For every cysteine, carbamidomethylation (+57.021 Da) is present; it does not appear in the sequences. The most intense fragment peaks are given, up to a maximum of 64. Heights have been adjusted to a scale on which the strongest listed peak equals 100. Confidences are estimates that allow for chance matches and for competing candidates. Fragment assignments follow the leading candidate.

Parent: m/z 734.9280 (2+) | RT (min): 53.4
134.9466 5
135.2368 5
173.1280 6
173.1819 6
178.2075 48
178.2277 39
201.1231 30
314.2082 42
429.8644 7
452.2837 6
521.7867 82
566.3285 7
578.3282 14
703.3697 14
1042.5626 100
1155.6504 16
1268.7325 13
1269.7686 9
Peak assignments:
y7 703.3697
y9 1042.5626
y9²⁺ 521.7867
y10 1155.6504
y10²⁺ 578.3282
y11 1268.7325
b2 201.1231
b3 314.2082
a2 173.1280
Interpretation: TVLLPK(gg)SGGVVER - 90%
Modified residues: a diglycine remnant of ubiquitin on K6; Precursor mass error: +0.4 ppm; Matched intensity: 71%; Order not fixed by the main ion series: T1-V2, P5-K6, S7-R13

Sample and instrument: The sample originates from Homo sapiens. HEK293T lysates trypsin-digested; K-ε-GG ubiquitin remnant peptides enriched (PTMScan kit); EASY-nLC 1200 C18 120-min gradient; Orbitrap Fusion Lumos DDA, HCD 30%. Sample details: strain: HEK293T; material: cells; genotype: mysterin wild type overexpression; extract: K-ε-GG ubiquitin remnant peptide enrichment. Proteins were digested with trypsin. Instrument = Orbitrap Fusion Lumos; fragmentation = HCD.